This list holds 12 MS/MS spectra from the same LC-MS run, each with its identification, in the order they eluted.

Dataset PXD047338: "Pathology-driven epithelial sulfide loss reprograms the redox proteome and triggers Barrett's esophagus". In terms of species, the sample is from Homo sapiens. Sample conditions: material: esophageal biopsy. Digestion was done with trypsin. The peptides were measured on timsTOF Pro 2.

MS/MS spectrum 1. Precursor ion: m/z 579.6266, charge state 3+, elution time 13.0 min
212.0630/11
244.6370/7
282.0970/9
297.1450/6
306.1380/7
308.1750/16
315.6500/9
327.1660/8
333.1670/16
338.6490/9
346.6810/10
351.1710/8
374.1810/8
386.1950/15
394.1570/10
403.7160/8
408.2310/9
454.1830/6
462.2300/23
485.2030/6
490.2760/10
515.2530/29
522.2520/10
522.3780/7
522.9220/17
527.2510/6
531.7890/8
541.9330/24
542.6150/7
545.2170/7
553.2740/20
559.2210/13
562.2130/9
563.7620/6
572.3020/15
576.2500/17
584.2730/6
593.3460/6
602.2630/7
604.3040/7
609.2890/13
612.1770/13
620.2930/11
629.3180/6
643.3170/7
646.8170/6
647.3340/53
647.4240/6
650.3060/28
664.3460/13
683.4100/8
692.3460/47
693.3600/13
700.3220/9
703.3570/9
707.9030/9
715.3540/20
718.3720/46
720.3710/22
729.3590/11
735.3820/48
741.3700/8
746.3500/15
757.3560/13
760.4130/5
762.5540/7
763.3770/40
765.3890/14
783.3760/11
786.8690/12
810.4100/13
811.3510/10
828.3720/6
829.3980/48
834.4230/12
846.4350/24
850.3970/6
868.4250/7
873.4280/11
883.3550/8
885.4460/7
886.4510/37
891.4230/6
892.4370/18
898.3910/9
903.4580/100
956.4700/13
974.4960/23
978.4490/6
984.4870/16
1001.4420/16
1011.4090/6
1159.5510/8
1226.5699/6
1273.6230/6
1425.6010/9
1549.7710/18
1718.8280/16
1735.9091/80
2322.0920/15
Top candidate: LGHGVNNAAGQAGKEADK [99%]
Chemical formula: C71H117N25O26
Precursor neutral mass: 1735.858 Da
Stretches of unproven order: G2-H3, G4-V5, G13-K18
Peak assignments: y6+ (647.3340), y7+ (718.3720), y8+ (846.4350), y9+ (903.4580), y10+ (974.4960), y12+ (1159.5510), y13+ (1273.6230), y15++ (715.3540), y17+++ (541.9330), b3+ (308.1750), b7+ (692.3460), b7++ (346.6810), b8+ (763.3770), b9+ (834.4230), y5-H2O+ (572.3020), y6-H2O+ (629.3180), y7-NH3++ (351.1710), y8-NH3+ (829.3980), y9-H2O+ (885.4460), y10-H2O+ (956.4700), b8-NH3+ (746.3500), b10-H2O+ (873.4280), b16-H2O++ (729.3590), b17-H2O++ (786.8690)

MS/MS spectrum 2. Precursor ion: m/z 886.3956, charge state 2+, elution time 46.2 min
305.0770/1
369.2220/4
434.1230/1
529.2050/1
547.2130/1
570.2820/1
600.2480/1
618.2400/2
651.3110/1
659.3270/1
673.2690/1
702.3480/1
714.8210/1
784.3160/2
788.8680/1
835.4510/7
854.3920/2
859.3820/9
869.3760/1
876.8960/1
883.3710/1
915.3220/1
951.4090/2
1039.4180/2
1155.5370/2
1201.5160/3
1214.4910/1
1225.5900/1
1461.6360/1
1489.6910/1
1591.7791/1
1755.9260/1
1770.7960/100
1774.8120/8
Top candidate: [+42.0106]-M[+15.9949]DELAGGGGGGPGM[+15.9949]AAPPR [90%]
Chemical formula: C71H114N22O27S2
Precursor neutral mass: 1770.777 Da
Stretches of unproven order: M1-D2, G6-A16, P17-R19
Peak assignments: y3+ (369.2220), y15+ (1225.5900), b2+ (305.0770), b3+ (434.1230), b4+ (547.2130), b5+ (618.2400), b4-H2O+ (529.2050), b12-H2O+ (1039.4180), parent-CH4SO++ (854.3920)

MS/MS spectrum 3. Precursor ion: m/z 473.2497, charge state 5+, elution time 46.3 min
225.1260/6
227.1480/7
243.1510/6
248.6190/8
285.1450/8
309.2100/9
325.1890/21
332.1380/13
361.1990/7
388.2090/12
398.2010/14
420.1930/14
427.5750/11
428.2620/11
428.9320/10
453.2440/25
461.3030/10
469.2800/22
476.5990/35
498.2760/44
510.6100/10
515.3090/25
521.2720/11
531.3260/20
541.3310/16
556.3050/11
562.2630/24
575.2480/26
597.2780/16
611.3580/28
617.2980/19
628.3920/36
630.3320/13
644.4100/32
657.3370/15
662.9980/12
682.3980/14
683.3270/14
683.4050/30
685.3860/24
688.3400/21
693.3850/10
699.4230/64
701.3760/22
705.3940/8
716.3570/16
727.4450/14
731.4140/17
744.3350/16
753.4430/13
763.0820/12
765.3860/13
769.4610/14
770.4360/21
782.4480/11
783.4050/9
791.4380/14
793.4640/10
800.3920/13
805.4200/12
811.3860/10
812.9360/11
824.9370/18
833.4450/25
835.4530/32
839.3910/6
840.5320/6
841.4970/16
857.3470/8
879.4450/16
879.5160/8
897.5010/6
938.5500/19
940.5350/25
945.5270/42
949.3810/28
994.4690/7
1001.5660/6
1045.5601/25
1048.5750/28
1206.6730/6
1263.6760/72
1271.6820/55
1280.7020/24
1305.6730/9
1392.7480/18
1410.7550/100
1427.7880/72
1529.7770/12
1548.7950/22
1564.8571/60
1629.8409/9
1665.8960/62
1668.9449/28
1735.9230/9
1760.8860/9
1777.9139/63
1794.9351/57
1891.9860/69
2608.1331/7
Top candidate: QLTQPETHFGREPAAAISRPR [99%]
Chemical formula: C102H164N34O31
Precursor neutral mass: 2361.212 Da
Stretches of unproven order: Q1-Q4, G10-E12, S18-R21
Peak assignments: y4+ (515.3090), y5+ (628.3920), y6+ (699.4230), y8+ (841.4970), y9+ (938.5500), y12+ (1280.7020), y12+++ (427.5750), y13+ (1427.7880), y13+++ (476.5990), y14+ (1564.8571), y15+ (1665.8960), y15++ (833.4450), y16+ (1794.9351), y17+ (1891.9860), y4-NH3+ (498.2760), y5-NH3+ (611.3580), y6-NH3+ (682.3980), y7-NH3+ (753.4430), y11-NH3+ (1206.6730), y12-NH3+ (1263.6760), y13-NH3+ (1410.7550), y13-H2O++ (705.3940), y15-NH3++ (824.9370), y16-NH3+ (1777.9139), b2-NH3+ (225.1260), b3-H2O+ (325.1890), b4-H2O+ (453.2440), internal FGR (361.1990), internal AISR (428.2620)

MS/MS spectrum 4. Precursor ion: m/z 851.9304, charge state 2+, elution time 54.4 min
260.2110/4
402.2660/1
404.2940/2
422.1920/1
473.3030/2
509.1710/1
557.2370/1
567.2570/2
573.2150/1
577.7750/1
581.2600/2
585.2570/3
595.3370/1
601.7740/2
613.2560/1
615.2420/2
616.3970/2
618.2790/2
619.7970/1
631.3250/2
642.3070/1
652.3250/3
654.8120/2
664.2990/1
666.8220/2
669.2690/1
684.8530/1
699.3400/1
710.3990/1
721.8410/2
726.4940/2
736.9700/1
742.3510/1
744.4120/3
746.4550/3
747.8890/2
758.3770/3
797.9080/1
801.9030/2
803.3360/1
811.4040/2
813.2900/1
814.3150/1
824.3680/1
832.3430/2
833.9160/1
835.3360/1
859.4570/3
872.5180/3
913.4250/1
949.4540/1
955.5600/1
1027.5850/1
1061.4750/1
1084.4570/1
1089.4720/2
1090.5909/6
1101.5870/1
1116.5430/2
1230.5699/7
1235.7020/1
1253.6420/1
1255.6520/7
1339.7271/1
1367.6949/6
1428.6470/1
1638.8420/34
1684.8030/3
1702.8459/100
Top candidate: TSFNYAM[+15.9949]KEAAAAALK [90%]
Chemical formula: C75H119N19O24S
Precursor neutral mass: 1701.846 Da
Stretches of unproven order: T1-F3, A6-M7, E9-A11, A13-K16
Peak assignments: y4+ (402.2660), y5+ (473.3030), y8+ (744.4120), y9+ (872.5180), y11+ (1090.5909), y12+ (1253.6420), y13+ (1367.6949), b5+ (613.2560), b11+ (1230.5699), b7-NH3+ (814.3150), a5+ (585.2570)

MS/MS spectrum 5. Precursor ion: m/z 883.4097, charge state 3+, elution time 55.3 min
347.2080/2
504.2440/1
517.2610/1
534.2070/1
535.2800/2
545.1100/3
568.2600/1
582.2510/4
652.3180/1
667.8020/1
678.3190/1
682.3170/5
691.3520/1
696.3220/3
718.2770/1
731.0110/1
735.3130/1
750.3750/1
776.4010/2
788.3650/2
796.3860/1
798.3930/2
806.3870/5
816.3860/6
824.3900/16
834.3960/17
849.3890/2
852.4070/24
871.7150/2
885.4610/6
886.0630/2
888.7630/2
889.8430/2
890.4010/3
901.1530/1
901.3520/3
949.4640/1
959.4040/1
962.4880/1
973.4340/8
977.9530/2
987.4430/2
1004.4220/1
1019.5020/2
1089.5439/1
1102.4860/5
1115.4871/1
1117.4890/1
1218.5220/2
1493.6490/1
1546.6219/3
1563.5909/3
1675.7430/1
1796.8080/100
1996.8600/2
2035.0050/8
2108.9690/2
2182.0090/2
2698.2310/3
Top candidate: TTTYTQGVPPSQGDLEYQM[+15.9949]STTAR [90%]
Chemical formula: C111H174N30O43S
Precursor neutral mass: 2647.207 Da
Stretches of unproven order: T1-Y4, G7-V8, P10-L15, Y17-Q18, S20-T21, T22-R24
Peak assignments: y3+ (347.2080), y5+ (535.2800), y6+ (682.3170), y8+ (973.4340), y9+ (1102.4860), y16+ (1796.8080), y20+ (2182.0090), b5+ (568.2600), b6+ (696.3220), b8+ (852.4070), b9+ (949.4640), y16-NH3++ (890.4010), b6-H2O+ (678.3190), b8-H2O+ (834.3960), internal PPSQGD (582.2510)

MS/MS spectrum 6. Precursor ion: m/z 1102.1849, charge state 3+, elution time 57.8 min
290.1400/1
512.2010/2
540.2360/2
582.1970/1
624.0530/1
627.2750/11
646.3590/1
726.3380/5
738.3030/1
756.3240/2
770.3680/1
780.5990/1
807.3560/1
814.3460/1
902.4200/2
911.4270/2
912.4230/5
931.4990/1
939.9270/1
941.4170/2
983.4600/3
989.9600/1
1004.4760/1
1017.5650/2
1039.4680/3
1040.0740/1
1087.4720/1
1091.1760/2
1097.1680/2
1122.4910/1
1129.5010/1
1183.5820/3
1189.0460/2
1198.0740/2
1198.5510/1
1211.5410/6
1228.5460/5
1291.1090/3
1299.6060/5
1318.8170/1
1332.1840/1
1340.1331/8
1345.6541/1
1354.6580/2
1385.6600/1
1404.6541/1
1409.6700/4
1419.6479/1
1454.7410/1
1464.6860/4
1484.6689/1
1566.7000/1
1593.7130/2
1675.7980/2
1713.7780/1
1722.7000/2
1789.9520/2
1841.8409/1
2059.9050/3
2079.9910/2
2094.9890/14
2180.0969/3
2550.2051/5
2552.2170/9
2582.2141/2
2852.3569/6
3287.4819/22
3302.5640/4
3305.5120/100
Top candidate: [-17.0265]-QSQQGSRGQNRPGVQTQGQATGSAWVSSYDR [90%]
Chemical formula: C135H210N48O50
Precursor neutral mass: 3303.533 Da
Stretches of unproven order: Q1-G5, S6-R7, G8-R11, P12-V14, T16-Q17, G18-Q19, T21-S23, Y29-R31
Peak assignments: y4+ (540.2360), y5+ (627.2750), y6+ (726.3380), y7+ (912.4230), y8+ (983.4600), y11+ (1228.5460), y12+ (1299.6060), y14+ (1484.6689), y16+ (1713.7780), y17+ (1841.8409), y20+ (2094.9890), y24+ (2550.2051), b5+ (512.2010), b28+ (2852.3569), y11-NH3+ (1211.5410), y13-H2O+ (1409.6700), y20-NH3++ (1039.4680), b7-NH3+ (738.3030), b16-NH3+ (1675.7980), b17-NH3++ (902.4200)

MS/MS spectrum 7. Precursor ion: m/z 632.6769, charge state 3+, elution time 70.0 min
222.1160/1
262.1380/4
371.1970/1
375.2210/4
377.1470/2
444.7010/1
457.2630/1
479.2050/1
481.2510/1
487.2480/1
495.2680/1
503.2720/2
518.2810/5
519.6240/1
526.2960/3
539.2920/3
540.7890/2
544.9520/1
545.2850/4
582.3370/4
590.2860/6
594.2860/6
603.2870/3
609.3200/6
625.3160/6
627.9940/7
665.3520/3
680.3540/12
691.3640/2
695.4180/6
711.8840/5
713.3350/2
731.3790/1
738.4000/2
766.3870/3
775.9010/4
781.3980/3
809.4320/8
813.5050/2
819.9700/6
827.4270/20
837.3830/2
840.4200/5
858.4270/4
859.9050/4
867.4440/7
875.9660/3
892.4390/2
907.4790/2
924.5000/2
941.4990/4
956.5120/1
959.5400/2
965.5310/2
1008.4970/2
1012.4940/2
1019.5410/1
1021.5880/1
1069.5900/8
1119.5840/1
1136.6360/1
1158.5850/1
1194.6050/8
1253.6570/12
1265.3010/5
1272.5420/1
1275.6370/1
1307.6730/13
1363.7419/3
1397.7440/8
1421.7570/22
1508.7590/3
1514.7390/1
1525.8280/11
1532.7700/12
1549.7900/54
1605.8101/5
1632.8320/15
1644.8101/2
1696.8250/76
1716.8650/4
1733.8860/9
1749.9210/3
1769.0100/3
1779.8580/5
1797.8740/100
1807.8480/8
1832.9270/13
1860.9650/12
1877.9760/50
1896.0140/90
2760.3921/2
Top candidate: EQIKTLNNKFASFIDK [90%]
Chemical formula: C86H138N22O26
Precursor neutral mass: 1895.009 Da
Stretches of unproven order: E1-Q2, T5-N8, S12-F13
Peak assignments: y2+ (262.1380), y3+ (375.2210), y5+ (609.3200), y6+ (680.3540), y7+ (827.4270), y12+ (1397.7440), y13+ (1525.8280), y14++ (819.9700), b3+ (371.1970), b8+ (941.4990), b9+ (1069.5900), b15+ (1749.9210), b6-H2O+ (695.4180), b7-H2O+ (809.4320), b9-H2O++ (526.2960), parent+ (1896.0140)
Probable co-eluting peptide: VTM[+15.9949]QNLNDRLASYLDK [z=3] - y5+ (625.3160), y8+ (965.5310), y10+ (1194.6050), y13+ (1549.7900), y14+ (1696.8250), y15+ (1797.8740)

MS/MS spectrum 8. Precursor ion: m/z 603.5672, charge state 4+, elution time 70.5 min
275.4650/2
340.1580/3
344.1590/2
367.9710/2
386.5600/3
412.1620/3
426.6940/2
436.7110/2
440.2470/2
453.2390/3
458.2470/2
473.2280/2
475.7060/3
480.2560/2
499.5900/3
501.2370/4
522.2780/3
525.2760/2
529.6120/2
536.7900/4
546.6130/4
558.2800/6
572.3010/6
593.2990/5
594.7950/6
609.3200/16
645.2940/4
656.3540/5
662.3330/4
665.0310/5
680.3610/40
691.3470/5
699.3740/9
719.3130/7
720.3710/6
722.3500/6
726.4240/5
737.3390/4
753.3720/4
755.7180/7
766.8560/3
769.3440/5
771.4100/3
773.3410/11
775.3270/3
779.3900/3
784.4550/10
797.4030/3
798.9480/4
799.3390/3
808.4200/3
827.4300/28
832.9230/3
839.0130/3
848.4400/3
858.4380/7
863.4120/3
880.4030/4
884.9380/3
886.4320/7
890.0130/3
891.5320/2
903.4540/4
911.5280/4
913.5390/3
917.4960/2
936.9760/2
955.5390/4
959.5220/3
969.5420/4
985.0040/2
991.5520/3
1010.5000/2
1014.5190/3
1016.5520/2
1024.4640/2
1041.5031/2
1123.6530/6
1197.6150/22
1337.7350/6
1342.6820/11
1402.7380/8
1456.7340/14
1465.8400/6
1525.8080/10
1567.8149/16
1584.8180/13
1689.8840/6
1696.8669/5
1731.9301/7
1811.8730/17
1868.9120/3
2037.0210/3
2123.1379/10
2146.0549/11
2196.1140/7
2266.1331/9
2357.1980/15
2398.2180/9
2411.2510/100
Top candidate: TQEREQIMVLNNKFASFIDK [90%]
Chemical formula: C106H171N29O33S
Precursor neutral mass: 2410.240 Da
Stretches of unproven order: T1-V9, L10-N11, S16-F17, I18-D19
Peak assignments: y5+ (609.3200), y6+ (680.3610), y7+ (827.4300), b9++ (558.2800), b11+ (1342.6820), b12+ (1456.7340), b13+ (1584.8180), b17+ (2037.0210), b19+++ (755.7180), b16-NH3++ (936.9760), b17-NH3++ (1010.5000), parent+ (2411.2510), internal MVLN (458.2470)

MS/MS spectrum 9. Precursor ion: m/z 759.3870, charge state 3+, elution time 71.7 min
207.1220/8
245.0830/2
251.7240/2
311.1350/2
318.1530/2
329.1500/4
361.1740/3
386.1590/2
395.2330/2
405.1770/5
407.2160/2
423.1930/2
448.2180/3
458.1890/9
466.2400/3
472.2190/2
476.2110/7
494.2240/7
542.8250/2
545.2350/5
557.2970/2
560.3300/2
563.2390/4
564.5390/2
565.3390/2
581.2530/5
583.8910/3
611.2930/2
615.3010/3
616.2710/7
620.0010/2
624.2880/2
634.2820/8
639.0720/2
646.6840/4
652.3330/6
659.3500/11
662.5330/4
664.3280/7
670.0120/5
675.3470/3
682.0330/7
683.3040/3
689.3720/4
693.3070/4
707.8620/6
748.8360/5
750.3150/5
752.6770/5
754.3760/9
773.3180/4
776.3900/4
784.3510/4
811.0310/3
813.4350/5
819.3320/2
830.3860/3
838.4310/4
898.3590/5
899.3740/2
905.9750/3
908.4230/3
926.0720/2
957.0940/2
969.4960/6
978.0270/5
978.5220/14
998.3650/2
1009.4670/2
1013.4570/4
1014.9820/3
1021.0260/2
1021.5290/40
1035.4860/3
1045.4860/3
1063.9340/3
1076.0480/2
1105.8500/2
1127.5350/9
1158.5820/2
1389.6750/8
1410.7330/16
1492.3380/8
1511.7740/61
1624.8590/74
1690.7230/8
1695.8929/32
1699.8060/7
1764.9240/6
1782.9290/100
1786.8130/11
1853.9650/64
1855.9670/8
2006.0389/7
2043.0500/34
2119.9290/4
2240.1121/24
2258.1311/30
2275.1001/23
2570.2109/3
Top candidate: SFSTASAITPSVSRTSFTSVSR [90%]
Chemical formula: C97H158N28O35
Precursor neutral mass: 2275.139 Da
Stretches of unproven order: S1-F2, S3-T4, P10-R22
Peak assignments: y13+ (1410.7330), y14+ (1511.7740), y15+ (1624.8590), y16+ (1695.8929), y17+ (1782.9290), y18+ (1853.9650), y20++ (1021.5290), b4+ (423.1930), b5+ (494.2240), b6+ (581.2530), y17-H2O+ (1764.9240), y19-NH3++ (969.4960), b4-H2O+ (405.1770), b5-H2O+ (476.2110), b6-H2O+ (563.2390), b7-H2O+ (634.2820)

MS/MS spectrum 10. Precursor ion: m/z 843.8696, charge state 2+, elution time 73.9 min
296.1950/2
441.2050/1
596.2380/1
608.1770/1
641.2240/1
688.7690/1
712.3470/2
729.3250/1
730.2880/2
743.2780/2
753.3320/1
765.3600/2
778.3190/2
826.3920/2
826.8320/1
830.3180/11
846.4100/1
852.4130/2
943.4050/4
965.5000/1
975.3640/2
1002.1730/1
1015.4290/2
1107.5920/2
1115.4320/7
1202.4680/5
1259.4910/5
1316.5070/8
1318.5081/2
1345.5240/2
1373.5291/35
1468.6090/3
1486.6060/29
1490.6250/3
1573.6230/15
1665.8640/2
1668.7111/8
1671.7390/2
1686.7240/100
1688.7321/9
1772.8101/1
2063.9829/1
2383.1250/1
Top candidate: SILEEDEEDEEPPR [90%]
Chemical formula: C69H107N17O32
Precursor neutral mass: 1685.725 Da
Stretches of unproven order: S1-I2, D6-E11, P12-R14
Peak assignments: y9+ (1115.4320), y11+ (1373.5291), y12+ (1486.6060), b11+ (1318.5081), y12-H2O+ (1468.6090), b3-H2O+ (296.1950), parent+ (1686.7240)

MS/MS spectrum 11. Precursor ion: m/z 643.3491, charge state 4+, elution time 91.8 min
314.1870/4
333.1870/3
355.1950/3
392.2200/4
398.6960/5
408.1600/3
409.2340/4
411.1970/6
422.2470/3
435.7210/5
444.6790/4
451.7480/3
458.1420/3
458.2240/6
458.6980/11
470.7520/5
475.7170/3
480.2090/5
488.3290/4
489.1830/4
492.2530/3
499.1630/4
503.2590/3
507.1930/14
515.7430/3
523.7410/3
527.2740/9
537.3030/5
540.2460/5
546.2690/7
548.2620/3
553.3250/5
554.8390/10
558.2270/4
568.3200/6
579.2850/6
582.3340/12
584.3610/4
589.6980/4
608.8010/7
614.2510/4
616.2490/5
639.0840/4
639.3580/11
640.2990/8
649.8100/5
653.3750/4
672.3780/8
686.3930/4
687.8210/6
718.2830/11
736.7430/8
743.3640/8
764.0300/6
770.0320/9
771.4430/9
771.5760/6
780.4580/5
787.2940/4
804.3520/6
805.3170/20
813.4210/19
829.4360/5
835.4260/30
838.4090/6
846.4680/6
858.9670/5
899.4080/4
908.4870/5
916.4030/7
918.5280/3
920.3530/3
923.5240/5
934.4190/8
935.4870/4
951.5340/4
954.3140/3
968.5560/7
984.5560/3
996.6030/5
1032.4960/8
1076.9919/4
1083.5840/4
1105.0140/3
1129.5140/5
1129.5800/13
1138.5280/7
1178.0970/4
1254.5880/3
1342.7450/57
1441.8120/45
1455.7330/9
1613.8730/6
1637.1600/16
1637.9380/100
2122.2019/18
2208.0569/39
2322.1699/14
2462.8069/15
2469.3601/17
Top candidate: [-17.0265]-QHNSGPNSKPVVSFIAGLTAPPGRR [90%]
Chemical formula: C113H180N36O33
Precursor neutral mass: 2569.367 Da
Stretches of unproven order: Q1-N3, S4-G5, P6-N7, S13-F14, I15-T19, P21-R25
Peak assignments: y5+ (582.3340), y6+ (653.3750), y11++ (554.8390), y13+ (1342.7450), y14+ (1441.8120), y16+ (1637.9380), y22+++ (736.7430), b5+ (507.1930), b7+ (718.2830), b8+ (805.3170), b10++ (515.7430), b11+ (1129.5140), y2-NH3+ (314.1870), y18-NH3++ (918.5280), b5-H2O+ (489.1830), b8-H2O+ (787.2940), b9-NH3+ (916.4030), b9-NH3++ (458.6980), b13-NH3++ (649.8100), parent-NH3++++ (639.0840)

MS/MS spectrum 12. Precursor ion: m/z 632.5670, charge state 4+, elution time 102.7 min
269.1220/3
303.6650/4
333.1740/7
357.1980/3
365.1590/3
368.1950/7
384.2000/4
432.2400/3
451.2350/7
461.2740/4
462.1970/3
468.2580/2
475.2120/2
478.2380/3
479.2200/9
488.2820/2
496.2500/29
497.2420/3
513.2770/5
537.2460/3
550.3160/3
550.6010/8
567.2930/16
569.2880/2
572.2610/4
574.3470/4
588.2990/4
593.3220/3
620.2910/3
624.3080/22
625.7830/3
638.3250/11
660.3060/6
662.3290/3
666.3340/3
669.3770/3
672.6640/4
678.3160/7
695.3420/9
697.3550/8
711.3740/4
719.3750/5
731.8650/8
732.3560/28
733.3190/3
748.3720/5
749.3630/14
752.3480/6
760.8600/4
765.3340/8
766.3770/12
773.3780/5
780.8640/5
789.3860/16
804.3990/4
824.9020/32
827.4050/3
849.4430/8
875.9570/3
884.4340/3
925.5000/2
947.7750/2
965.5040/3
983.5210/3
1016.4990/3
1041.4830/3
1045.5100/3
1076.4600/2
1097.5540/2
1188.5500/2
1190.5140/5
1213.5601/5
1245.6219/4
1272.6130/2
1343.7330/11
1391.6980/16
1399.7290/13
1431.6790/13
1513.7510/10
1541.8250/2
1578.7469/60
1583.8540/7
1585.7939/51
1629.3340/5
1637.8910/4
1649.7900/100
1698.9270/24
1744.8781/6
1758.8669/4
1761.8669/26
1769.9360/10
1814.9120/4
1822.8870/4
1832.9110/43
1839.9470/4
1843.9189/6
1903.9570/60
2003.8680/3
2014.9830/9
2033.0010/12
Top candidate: AQPSASLGVGYRTQPM[+15.9949]TAQAASYR [90%]
Chemical formula: C107H171N33O36S
Precursor neutral mass: 2526.239 Da
Stretches of unproven order: A1-T13, Q14-P15, M16-T17, A21-R24
Peak assignments: y4+ (496.2500), y5+ (567.2930), y6+ (695.3420), y7+ (766.3770), y11++ (620.2910), b15+ (1513.7510), b17+ (1761.8669), b18+ (1832.9110), b20++ (1016.4990), y4-H2O+ (478.2380), y4-NH3+ (479.2200), y6-NH3+ (678.3160), y7-H2O+ (748.3720), y7-NH3+ (749.3630), b7-NH3+ (638.3250), b18-H2O+ (1814.9120), b20-NH3+ (2014.9830)